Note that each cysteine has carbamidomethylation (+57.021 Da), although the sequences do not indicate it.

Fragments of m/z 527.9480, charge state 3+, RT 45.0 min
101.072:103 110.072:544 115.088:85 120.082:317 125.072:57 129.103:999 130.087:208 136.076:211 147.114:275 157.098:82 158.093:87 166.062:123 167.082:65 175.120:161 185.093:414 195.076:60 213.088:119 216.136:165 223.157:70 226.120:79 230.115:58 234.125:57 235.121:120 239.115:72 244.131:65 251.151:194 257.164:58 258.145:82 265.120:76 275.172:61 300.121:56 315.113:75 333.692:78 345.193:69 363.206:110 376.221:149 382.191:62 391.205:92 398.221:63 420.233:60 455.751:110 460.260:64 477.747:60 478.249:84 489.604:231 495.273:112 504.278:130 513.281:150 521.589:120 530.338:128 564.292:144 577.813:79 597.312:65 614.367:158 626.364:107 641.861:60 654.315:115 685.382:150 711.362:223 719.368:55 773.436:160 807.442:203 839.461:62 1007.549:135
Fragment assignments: Q immonium = 101.072 | H immonium = 110.072 | F immonium = 120.082 | y1-H2O = 129.103 | y1-NH3 = 130.087 | y1 = 147.114 | a2 = 185.093 | b2-H2O = 195.076 | b2 = 213.088 | internal-SK = 216.136 | internal-IH-CO = 223.157 | internal-TQ = 230.115 | internal-PH = 235.121 | internal-HT = 239.115 | internal-IH = 251.151 | y2-H2O = 257.164 | y2-NH3 = 258.145 | y2 = 275.172 | b3 = 300.121 | internal-SKF-H2O = 345.193 | internal-SKF = 363.206 | y3 = 376.221 | internal-FPH = 382.191 | internal-HFI = 398.221 | y7²⁺ = 455.751 | internal-PSKF = 460.260 | y12³⁺ = 489.604 | y4-H2O = 495.273 | y8²⁺ = 504.278 | y4 = 513.281 | y9²⁺ = 577.813 | y5 = 626.364 | y10²⁺ = 641.861 | y11²⁺ = 685.382 | y6 = 773.436 | y8 = 1007.549
Assignment: DPSKFPHFIHTQK
P(correct): 99%
Formula: C74H108N20O19
Precursor mass error: +7.7 ppm
Explained intensity: 67%
Organism: Candida albicans
Precursor neutral mass: 1580.822 Da

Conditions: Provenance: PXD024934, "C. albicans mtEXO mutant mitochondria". Species sampled: Candida albicans. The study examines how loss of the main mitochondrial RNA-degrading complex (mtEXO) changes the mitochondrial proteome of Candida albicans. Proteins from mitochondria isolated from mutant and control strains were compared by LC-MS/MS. Sample details: material: isolated mitochondria; extract: FASP trypsin digest. The enzyme used for digestion was trypsin. Instrument and fragmentation method: LTQ Orbitrap Elite, HCD.